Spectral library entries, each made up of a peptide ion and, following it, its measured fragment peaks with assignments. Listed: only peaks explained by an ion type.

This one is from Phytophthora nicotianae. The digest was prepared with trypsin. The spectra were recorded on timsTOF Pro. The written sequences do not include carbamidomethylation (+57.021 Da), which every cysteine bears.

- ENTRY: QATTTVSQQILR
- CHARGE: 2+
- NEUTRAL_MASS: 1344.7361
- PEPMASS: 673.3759
idx,ProductMz,norm. int.,label
1,284.127,6,b3-NH3
2,640.375,6,y5-NH3
3,657.407,14,y5
4,727.412,6,y6-NH3
5,744.439,100,y6
6,843.509,82,y7
7,926.556,11,y8-H2O
8,928.436,7,b9-NH3
9,944.554,31,y8
10,1045.610,33,y9
11,1146.656,32,y10
12,1171.654,7,b11
Chance of being right: 99%

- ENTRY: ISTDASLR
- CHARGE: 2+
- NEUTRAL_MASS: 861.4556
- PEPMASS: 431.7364
idx,ProductMz,norm. int.,label
1,375.234,3,y3
2,446.274,13,y4
3,543.290,1,y5-H2O
4,561.301,19,y5
5,662.353,59,y6
6,731.370,12,y7-H2O
7,749.382,100,y7
Chance of being right: 99%